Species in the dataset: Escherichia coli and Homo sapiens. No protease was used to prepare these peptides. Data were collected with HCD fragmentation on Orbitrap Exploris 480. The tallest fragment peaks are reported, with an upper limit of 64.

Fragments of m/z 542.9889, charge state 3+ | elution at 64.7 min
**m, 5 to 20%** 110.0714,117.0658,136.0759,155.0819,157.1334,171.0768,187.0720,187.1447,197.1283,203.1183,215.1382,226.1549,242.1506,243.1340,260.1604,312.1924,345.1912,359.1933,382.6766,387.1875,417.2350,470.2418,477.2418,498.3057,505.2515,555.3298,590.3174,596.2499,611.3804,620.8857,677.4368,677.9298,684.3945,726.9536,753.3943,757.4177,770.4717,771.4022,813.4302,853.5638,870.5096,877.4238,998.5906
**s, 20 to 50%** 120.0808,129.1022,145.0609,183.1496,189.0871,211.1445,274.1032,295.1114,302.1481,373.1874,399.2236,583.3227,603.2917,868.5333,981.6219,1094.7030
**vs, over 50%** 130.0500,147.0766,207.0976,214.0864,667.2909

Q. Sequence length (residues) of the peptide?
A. It contains 15 residues.

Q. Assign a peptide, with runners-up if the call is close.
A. SGELLTRLKQIGALQ
Posterior probability: 99%
Could also be: none close

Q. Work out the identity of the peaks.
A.
mz,ion
117.0658,a2+
130.0500,y1-NH3+
145.0609,b2+
147.0766,y1+
242.1506,y2-H2O+
243.1340,y2-NH3+
260.1604,y2+
274.1032,b3+
359.1933,a4+
387.1875,b4+
555.3298,b10-NH3++
611.3804,b11-H2O++
620.8857,y11++
677.4368,y12++
684.3945,b13++
757.4177,b7+
770.4717,y14++
870.5096,b8+
998.5906,b9+